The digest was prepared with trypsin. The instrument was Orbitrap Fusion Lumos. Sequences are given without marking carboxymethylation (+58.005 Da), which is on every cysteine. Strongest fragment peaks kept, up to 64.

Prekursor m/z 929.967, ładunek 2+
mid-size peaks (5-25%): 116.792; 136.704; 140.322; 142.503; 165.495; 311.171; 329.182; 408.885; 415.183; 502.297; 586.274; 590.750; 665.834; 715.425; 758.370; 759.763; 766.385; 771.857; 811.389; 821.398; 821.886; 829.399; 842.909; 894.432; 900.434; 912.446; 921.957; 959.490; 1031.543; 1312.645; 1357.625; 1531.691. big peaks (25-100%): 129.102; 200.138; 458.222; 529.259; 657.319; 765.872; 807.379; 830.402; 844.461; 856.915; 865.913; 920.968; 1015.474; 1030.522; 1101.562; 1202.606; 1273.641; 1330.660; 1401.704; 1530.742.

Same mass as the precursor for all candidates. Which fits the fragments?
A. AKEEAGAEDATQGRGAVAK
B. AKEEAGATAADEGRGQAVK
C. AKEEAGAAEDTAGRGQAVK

Answer: B, AKEEAGATAADEGRGQAVK.

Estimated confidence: high, 99%
Labelled peaks:
- 129.102: y_1-H2O
- 200.138: b_2
- 311.171: b_3-H2O
- 329.182: b_3
- 458.222: b_4
- 502.297: y_5
- 529.259: b_5
- 586.274: b_6
- 657.319: b_7
- 665.834: y_14++
- 715.425: y_7
- 758.370: b_8
- 765.872: y_16++
- 771.857: b_16++
- 807.379: b_17++
- 811.389: b_9-H2O
- 821.398: y_17-H2O++
- 821.886: y_17-NH3++
- 829.399: b_9
- 830.402: y_17++
- 844.461: y_8
- 856.915: b_18++
- 894.432: y_18++
- 900.434: b_10
- 920.968: p-H2O++
- 959.490: y_9
- 1015.474: b_11
- 1030.522: y_10
- 1101.562: y_11
- 1202.606: y_12
- 1273.641: y_13
- 1312.645: y_14-H2O
- 1330.660: y_14
- 1357.625: b_14
- 1401.704: y_15
- 1530.742: y_16